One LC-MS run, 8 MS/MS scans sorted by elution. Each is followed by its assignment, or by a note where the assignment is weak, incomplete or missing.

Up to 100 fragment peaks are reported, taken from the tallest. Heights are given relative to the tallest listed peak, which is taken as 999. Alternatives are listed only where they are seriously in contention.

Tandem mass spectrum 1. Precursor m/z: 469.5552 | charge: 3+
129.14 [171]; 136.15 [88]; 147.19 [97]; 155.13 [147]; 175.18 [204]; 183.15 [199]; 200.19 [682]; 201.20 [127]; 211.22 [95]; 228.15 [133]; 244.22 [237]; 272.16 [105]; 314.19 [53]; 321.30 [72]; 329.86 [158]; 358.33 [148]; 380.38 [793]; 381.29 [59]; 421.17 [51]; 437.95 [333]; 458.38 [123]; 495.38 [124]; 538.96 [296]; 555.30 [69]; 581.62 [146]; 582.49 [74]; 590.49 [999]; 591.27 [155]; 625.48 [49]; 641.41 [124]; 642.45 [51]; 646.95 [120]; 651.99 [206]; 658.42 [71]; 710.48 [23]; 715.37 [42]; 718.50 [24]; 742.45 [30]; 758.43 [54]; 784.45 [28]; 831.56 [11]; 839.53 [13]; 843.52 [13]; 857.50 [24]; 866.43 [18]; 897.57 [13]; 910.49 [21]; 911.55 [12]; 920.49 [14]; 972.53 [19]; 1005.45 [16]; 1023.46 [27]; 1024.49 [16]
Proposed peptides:
  NLCSDDTPMVRR: fairly confident
Observed mass: 1405.644 Da
Assignments:
mz,ion
175.18,y1
658.42,y5
329.86,y5²⁺
380.38,y6²⁺
437.95,y7²⁺
495.38,y8²⁺
590.49,y10²⁺
646.95,y11²⁺
228.15,b2
641.41,y5-NH3
742.45,y6-NH3
857.50,y7-NH3
211.22,b2-NH3
200.19,a2
538.96,y9²⁺ or b10²⁺
642.45,y5-NH3 iso1

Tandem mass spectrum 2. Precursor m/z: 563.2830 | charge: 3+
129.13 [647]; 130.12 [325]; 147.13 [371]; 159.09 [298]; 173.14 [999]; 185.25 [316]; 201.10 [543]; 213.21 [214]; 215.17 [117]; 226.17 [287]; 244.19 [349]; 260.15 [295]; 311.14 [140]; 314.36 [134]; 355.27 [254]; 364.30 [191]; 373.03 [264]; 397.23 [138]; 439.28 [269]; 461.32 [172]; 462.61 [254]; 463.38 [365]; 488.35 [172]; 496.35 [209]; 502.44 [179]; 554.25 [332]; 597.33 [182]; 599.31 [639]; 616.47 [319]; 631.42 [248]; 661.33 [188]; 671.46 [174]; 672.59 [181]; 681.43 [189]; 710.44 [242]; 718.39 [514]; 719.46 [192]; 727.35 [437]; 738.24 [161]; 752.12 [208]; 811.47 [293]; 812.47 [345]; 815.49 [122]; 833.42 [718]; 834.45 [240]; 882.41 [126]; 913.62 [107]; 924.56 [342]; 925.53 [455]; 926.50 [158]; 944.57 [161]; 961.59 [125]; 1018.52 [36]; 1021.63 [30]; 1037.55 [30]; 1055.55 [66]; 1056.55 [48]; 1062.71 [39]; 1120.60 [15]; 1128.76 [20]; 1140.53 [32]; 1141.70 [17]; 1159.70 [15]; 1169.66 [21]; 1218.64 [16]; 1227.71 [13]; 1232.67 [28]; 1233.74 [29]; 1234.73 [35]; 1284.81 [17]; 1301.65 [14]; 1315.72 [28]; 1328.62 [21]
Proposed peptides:
  KPNVGCQQDSEELLK: fairly confident
Observed mass: 1686.827 Da
Assignments:
mz,ion
147.13,y1
260.15,y2
502.44,y4
631.42,y5
718.39,y6
833.42,y7
961.59,y8
226.17,b2
439.28,b4
496.35,b5
599.31,b6
727.35,b7
364.30,b7²⁺
1315.72,b12
129.13,y1-H2O
1232.67,y11-NH3
616.47,y11-H2O²⁺
355.27,y3-H2O or b7-H2O²⁺
719.46,y6 iso1
834.45,y7 iso1

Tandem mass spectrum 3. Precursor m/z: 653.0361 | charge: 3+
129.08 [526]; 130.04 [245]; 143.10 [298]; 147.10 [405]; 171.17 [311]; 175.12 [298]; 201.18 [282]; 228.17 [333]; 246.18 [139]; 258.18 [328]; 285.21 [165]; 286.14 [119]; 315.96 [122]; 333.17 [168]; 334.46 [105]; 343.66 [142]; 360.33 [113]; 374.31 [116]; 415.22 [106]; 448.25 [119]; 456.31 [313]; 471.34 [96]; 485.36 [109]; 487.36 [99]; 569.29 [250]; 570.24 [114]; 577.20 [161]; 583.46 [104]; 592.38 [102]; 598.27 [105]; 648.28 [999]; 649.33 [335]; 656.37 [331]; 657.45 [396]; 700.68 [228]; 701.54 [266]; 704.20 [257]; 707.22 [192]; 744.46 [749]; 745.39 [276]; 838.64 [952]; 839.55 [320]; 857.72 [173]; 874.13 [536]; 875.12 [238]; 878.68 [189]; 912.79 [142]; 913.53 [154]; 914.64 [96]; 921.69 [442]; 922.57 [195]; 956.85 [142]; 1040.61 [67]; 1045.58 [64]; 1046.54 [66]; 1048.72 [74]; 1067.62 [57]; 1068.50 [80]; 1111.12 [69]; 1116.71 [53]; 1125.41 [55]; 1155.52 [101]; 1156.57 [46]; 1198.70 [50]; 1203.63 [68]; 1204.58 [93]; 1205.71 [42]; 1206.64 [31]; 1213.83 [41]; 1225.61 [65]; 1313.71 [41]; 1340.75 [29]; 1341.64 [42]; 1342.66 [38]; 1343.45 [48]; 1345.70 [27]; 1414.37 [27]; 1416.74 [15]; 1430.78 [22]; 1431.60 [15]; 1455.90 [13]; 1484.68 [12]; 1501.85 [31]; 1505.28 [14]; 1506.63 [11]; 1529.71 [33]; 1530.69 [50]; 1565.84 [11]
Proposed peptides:
  CPGPTAGLTRLSLAYLPVK: tentative
Observed mass: 1956.086 Da
Assignments:
mz,ion
147.10,y1
246.18,y2
201.18,b2
258.18,b3
1067.62,b11
1501.85,b15
129.08,y1-H2O
228.17,y2-H2O
707.22,y13-H2O²⁺
456.31,b5 or y4

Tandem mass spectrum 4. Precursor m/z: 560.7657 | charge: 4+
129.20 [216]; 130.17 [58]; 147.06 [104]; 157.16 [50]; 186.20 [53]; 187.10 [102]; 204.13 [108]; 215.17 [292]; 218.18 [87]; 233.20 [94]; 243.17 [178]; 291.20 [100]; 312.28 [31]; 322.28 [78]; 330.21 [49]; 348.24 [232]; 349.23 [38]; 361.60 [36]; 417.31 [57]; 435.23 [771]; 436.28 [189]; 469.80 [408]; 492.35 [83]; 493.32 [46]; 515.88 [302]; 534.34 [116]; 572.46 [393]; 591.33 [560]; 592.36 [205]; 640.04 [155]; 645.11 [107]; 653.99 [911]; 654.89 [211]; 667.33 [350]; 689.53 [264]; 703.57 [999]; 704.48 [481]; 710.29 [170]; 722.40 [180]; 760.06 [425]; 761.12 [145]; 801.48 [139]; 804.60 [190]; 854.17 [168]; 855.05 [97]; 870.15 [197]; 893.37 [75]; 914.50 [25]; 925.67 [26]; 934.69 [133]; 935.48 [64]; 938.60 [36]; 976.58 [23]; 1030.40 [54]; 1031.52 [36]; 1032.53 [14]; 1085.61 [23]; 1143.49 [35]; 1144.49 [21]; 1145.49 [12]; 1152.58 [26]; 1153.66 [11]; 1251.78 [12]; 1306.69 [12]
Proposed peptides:
  EELELEEVDLYRMNSQDK: tentative
Observed mass: 2239.034 Da
Assignments:
mz,ion
147.06,y1
591.33,y5
722.40,y6
361.60,y6²⁺
934.69,y15²⁺
760.06,b12²⁺
129.20,y1-H2O
592.36,y5 iso1

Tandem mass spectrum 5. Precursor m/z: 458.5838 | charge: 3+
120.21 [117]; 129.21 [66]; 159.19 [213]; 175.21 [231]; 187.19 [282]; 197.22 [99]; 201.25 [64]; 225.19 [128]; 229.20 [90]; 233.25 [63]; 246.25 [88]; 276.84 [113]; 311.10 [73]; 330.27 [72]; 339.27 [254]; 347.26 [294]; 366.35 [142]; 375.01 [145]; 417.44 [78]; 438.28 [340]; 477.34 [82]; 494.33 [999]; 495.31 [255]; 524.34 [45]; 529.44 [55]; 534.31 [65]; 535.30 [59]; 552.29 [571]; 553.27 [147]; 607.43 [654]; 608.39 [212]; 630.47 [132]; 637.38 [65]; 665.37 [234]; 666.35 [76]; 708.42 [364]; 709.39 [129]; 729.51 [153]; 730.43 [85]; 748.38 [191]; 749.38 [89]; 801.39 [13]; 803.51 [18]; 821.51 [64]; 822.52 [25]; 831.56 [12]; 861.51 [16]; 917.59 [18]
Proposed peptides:
  SALILCYGHVAAR: fairly confident
  HSNVNLTIFTAR isolated at M+1: doubtful
More than one peptide fits the precursor and some of the fragments.
Observed mass: 1372.730 Da
Assignments for the leading candidate:
mz,ion
175.21,y1
246.25,y2
438.28,y8²⁺
552.29,y10²⁺
159.19,b2
821.51,b8
529.44,b10²⁺
229.20,y2-NH3
822.52,b8 iso1

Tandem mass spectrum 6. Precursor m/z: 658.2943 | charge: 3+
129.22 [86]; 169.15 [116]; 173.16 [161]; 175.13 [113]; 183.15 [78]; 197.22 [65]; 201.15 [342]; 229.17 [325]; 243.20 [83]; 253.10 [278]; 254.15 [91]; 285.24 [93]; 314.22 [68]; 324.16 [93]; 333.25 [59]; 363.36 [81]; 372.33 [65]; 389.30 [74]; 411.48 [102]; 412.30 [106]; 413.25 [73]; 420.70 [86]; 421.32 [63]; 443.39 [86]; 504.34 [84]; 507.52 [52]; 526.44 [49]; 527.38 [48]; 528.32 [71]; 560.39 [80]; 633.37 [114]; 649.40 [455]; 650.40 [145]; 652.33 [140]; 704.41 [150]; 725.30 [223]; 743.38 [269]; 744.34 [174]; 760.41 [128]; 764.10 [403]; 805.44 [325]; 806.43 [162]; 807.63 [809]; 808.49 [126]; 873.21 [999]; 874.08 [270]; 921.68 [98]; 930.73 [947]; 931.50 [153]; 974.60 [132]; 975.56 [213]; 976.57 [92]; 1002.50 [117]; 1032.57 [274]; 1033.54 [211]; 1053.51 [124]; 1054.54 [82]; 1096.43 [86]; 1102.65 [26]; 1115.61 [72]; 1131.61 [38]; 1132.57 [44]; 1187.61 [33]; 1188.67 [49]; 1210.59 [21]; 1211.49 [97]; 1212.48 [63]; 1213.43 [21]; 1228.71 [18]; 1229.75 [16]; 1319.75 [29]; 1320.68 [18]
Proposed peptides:
  IDMSSNNGCMRDPTLYR: fairly confident
Observed mass: 1971.861 Da
Assignments:
mz,ion
175.13,y1
649.40,y5
526.44,y8²⁺
1211.49,y10
764.10,y13²⁺
807.63,y14²⁺
873.21,y15²⁺
930.73,y16²⁺
229.17,b2
1053.51,b10
201.15,a2
652.33,precursor-H2O³⁺
650.40,y5 iso1
1054.54,b10 iso1
1212.48,y10 iso1

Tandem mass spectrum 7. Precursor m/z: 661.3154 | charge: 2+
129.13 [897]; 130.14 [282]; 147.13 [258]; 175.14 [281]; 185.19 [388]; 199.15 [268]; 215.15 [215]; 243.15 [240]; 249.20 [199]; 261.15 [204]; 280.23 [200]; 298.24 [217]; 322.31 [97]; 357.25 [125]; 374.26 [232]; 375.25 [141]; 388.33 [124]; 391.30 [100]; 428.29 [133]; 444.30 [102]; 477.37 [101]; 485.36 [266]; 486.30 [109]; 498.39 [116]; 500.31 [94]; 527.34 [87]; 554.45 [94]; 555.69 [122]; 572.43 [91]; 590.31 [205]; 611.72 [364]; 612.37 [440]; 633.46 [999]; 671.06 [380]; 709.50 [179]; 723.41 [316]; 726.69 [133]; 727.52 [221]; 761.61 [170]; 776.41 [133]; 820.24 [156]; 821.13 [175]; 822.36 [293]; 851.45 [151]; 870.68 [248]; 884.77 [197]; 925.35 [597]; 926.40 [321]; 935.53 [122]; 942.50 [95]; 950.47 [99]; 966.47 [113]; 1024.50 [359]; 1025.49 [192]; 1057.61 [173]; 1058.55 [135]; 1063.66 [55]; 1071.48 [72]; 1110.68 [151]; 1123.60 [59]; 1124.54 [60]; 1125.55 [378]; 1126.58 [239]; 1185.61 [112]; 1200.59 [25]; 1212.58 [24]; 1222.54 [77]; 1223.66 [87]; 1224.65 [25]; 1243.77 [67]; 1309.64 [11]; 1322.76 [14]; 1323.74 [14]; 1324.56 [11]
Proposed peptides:
  VPTVCVDMSTNR: fairly confident
Observed mass: 1320.616 Da
Assignments:
mz,ion
175.14,y1
477.37,y4
723.41,y6
822.36,y7
925.35,y8
1024.50,y9
1125.55,y10
1222.54,y11
611.72,y11²⁺
298.24,b3
500.31,b5
590.31,y5-H2O
280.23,b3-H2O
926.40,y8 iso1
1025.49,y9 iso1
1126.58,y10 iso1

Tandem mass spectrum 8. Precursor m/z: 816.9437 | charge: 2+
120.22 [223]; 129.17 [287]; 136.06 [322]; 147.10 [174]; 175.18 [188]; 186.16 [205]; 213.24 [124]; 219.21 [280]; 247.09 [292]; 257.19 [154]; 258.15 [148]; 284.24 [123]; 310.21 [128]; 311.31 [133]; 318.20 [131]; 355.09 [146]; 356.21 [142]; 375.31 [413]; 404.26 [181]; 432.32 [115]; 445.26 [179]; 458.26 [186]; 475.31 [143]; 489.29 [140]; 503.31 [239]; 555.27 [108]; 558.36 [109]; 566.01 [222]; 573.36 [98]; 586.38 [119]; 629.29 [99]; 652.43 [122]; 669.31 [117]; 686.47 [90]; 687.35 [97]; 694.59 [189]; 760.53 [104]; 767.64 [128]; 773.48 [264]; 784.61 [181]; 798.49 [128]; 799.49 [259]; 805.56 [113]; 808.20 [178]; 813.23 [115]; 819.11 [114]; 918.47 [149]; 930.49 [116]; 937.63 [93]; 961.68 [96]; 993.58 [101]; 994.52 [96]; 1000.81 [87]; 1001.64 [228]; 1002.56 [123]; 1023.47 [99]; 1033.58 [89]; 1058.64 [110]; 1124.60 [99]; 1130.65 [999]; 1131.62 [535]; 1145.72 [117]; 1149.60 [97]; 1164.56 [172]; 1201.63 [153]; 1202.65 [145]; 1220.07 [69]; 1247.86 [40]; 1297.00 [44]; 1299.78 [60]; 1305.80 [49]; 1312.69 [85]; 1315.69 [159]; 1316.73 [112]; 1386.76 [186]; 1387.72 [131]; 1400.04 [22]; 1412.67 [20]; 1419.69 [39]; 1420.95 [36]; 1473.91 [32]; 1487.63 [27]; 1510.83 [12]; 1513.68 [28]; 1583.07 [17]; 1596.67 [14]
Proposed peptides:
  VFANAPDSACVIGLKK: fairly confident
Observed mass: 1631.873 Da
Assignments:
mz,ion
147.10,y1
445.26,y4
558.36,y5
760.53,y7
918.47,y9
1033.58,y10
1130.65,y11
566.01,y11²⁺
1201.63,y12
1315.69,y13
1386.76,y14
767.64,y15²⁺
247.09,b2
318.20,b3
432.32,b4
503.31,b5
257.19,y2-H2O
219.21,a2
404.26,a4
475.31,a5
687.35,a7
808.20,precursor-H2O²⁺
120.22,Imm-F
1131.62,y11 iso1
1202.65,y12 iso1
1316.73,y13 iso1
1387.72,y14 iso1

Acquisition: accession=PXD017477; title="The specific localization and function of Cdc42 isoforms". Biological source: Homo sapiens. Recorded for this sample: strain: HEK; material: cell lysate; extract: GFP-Trap immunoprecipitation, on-bead trypsin/LysC digest; time: 2 days after transfection. Proteins were proteolysed with trypsin. Precursors were fragmented using HCD; instrument: Orbitrap Fusion. The fragment scans are low resolution (about ±0.5 m/z).